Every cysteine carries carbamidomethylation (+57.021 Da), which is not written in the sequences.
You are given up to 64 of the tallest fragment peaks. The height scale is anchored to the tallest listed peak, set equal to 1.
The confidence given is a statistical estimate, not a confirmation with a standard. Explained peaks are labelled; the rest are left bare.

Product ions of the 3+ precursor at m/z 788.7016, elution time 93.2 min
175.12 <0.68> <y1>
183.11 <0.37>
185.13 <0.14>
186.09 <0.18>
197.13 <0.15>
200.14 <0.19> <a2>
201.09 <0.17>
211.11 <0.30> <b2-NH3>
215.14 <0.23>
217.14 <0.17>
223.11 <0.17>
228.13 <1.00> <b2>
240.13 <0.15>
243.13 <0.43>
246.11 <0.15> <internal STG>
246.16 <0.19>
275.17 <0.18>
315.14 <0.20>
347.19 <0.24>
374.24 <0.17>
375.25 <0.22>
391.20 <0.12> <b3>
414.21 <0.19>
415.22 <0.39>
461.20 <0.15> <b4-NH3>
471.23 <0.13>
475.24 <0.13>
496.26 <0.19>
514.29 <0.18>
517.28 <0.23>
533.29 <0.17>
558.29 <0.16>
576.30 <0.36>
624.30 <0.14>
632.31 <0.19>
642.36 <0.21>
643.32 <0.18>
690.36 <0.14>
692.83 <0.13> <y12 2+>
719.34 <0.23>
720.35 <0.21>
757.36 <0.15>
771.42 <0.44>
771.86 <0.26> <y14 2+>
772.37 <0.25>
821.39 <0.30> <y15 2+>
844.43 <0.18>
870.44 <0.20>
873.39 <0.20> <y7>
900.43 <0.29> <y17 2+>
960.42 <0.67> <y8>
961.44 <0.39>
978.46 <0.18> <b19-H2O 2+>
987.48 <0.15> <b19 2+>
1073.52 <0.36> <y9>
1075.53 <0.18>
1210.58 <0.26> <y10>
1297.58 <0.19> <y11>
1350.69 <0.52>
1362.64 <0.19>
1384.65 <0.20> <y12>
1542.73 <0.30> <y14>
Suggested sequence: LNYSSTGVGTSSHLSGFMFSER (confidence 0.99)
Modified residues: none | Mass error: -0.9 ppm | Explained intensity: 40% | Bond coverage: 13 of 21 | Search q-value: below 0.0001 | Species: Cupriavidus metallidurans | Stretches of unproven order: L1-N2, T6-G7, G9-T10, G16-F19, S20-E21

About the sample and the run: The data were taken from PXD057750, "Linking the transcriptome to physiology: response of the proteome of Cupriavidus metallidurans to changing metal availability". Sample from Cupriavidus metallidurans CH34. Sample details: medium: Tris-buffered mineral salt medium with sodium gluconate. Enzymatic digestion was performed using trypsin. Recorded with HCD fragmentation (instrument: Orbitrap Exploris 480).